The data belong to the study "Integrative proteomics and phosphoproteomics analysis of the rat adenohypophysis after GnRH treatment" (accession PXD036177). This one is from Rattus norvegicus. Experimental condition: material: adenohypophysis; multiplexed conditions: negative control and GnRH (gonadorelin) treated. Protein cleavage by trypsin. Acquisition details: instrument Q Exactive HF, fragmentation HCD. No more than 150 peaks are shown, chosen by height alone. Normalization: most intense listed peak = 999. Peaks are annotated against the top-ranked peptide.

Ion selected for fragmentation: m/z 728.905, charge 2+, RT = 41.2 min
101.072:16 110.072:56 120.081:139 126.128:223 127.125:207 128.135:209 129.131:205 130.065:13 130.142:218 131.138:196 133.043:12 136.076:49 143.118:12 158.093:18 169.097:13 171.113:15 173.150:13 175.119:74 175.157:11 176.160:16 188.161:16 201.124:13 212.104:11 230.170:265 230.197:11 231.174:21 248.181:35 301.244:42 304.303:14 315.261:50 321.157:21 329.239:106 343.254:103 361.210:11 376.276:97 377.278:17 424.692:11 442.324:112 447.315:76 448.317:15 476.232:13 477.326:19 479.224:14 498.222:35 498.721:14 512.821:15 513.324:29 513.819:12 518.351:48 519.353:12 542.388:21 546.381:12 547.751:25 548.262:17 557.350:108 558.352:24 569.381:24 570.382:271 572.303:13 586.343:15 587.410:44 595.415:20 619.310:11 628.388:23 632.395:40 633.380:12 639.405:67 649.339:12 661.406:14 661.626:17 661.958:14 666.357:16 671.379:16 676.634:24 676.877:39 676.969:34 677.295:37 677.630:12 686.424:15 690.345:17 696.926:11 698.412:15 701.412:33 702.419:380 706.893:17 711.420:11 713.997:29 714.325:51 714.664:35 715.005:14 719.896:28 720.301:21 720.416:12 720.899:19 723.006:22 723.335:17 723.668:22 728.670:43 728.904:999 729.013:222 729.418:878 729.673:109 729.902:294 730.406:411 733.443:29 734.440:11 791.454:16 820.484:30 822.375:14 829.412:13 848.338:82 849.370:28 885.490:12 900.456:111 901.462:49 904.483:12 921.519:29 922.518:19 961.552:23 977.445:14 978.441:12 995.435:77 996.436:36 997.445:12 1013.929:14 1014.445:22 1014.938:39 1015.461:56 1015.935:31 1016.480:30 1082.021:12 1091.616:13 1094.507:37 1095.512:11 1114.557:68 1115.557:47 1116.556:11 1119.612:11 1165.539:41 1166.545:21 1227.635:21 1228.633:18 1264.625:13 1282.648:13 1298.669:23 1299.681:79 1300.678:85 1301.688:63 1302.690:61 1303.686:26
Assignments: reporter ion = 126.128, reporter ion = 127.125, reporter ion = 128.135, reporter ion = 129.131, reporter ion = 130.142, reporter ion = 131.138, imm Y = 136.076, y1-NH3 = 158.093, y1 = 175.119, tag ion = 230.170, tag ion 13C = 231.174, a1 = 315.261, y2-NH3 = 321.157, b1 = 343.254, b2 = 442.324, y4-NH3 = 479.224, b3 = 557.350, b3 13C = 558.352, b4 = 628.388, y6 = 666.357, p-H2O 2+ = 719.896, p 2+ = 728.904, b5 = 791.454, y8 = 900.456, y8 13C = 901.462, b7 = 961.552, y10 = 1114.557, y10 13C = 1115.557, y10 13C2 = 1116.556
Proposed peptide: (+229.16)-IVDAYGIGTYR
Posterior probability: 0.99
Theoretical neutral mass: 1455.7925 Da
Explained intensity: 38%
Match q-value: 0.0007
Protein: V-type proton ATPase 116 kDa subunit a 1 (Atp6v0a1, P25286)
Position in protein: 377-387
Specificity: one end was not made by the enzyme
Order not shown by the fragments: G6-I7, G8-Y10